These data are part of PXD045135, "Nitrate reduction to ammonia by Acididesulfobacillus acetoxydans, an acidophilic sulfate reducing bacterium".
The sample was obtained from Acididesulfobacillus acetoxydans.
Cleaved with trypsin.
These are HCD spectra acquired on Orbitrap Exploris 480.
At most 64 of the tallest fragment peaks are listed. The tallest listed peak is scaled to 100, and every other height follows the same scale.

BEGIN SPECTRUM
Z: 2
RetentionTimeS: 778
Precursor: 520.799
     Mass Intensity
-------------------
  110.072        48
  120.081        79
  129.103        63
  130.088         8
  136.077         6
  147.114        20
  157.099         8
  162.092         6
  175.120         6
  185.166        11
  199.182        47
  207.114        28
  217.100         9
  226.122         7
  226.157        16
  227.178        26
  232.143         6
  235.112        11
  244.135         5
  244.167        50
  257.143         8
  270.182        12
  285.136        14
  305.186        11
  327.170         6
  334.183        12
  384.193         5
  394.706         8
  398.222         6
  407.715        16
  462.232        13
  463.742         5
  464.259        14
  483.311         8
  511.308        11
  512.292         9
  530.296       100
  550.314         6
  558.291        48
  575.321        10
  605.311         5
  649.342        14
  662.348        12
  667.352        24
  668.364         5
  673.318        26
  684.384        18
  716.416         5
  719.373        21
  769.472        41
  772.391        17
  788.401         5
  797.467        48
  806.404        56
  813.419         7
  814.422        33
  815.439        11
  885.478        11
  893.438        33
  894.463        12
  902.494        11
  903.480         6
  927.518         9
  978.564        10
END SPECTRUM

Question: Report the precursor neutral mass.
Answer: Mass (neutral) 1039.583 Da, computed as (m/z − 1.00728) × 2.

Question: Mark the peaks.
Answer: {"110.072": "imm H", "120.081": "imm F", "129.103": "y1-18", "130.088": "y1-17", "147.114": "y1", "199.182": "a2", "227.178": "b2", "257.143": "y5-17^2", "305.186": "y3", "327.170": "int. PQT", "334.183": "y6^2", "384.193": "int. PQTG", "398.222": "int. LFH", "407.715": "y7^2", "464.259": "y8^2", "483.311": "a4", "511.308": "b4", "512.292": "precursor-17^2", "530.296": "y5", "649.342": "y6-18", "667.352": "y6", "814.422": "y7", "927.518": "y8"}

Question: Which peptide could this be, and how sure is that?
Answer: LLFHPQTGK
Probability: 99%
Another precursor seems to contribute: FSSGSLTEGR/2 at m/z 520.76, with y1 175.120, y2 232.143, b2 235.112, y4 462.232, y5 575.321, y6 662.348, y7 719.373, y8 806.404, y9 893.438